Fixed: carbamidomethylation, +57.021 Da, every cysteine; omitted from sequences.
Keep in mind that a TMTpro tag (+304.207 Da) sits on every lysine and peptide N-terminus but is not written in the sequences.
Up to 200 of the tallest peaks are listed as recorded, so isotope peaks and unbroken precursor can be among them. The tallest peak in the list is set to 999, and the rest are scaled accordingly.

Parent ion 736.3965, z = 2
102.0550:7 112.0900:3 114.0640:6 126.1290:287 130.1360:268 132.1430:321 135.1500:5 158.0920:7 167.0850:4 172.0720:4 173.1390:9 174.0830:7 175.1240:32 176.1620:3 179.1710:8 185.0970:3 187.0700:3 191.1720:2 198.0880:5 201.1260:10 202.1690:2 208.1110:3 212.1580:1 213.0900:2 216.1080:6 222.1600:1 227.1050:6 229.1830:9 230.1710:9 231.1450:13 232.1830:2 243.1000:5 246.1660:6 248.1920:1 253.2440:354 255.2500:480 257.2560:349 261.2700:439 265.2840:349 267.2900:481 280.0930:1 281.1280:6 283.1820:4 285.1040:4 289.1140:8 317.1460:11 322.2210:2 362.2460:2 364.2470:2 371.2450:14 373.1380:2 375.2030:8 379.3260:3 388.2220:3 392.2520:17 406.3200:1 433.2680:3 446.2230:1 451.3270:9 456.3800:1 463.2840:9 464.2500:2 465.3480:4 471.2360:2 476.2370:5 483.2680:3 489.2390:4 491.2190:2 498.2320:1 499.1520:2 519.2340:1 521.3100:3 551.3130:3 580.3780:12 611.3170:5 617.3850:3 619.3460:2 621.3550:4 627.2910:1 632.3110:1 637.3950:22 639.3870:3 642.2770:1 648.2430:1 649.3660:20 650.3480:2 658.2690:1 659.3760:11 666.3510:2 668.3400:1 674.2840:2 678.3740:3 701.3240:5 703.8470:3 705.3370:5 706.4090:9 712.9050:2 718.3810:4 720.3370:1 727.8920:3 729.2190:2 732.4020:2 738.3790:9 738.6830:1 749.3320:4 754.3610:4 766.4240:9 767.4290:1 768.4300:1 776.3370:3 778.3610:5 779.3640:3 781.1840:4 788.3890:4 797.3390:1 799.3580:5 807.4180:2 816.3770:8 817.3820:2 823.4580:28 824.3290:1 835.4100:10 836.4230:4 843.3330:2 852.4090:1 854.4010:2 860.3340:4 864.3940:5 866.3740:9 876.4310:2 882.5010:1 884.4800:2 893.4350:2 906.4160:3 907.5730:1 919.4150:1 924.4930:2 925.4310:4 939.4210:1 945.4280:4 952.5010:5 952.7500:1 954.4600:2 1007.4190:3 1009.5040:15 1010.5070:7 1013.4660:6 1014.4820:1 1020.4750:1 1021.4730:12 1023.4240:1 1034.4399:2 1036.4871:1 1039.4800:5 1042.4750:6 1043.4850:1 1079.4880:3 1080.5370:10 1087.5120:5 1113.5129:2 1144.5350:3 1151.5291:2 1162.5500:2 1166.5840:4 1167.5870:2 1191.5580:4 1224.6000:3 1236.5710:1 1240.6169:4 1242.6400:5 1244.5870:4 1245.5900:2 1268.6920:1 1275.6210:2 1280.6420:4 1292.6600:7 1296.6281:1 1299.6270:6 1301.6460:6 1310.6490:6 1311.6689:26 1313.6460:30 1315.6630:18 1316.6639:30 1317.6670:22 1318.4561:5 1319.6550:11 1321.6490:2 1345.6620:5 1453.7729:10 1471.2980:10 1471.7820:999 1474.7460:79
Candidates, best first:
1. SAGEGEGEK, 90%
Modifications: only the fixed ones; Elemental formula: C49[13C]14H104N12[15N]4O23; Monoisotopic mass: 1470.7811 Da; Mass error: -1.8 ppm; Cleavages seen: 7 of 8; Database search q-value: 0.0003; Residues whose order the peaks leave open: G7-E8
Assignments: [(132.1430, "tag reporter"), (126.1290, "tag reporter"), (130.1360, "tag reporter"), (823.4580, "y5"), (637.3950, "y3"), (392.2520, "b1"), (1009.5040, "y7"), (1021.4730, "b8"), (1080.5370, "y8"), (835.4100, "b6"), (463.2840, "b2"), (766.4240, "y4"), (451.3270, "y1"), (375.2030, "y4-NH3++"), (102.0550, "immonium E"), (1010.5070, "y7 isotope"), (952.5010, "y6"), (135.1500, "tag reporter"), (727.8920, "prec-NH3++"), (807.4180, "a6"), (364.2470, "a1"), (767.4290, "y4 isotope")]

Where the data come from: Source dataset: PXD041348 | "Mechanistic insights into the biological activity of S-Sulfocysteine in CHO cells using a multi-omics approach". Organism: Cricetulus griseus. Recorded for this sample: run type: fraction series; strain: CHO-K1 GS; material: cells; extract: tryptic peptides, high pH reversed-phase fraction; fraction: fraction 1. The protease here was trypsin. What were the spectra measured on? timsTOF Pro.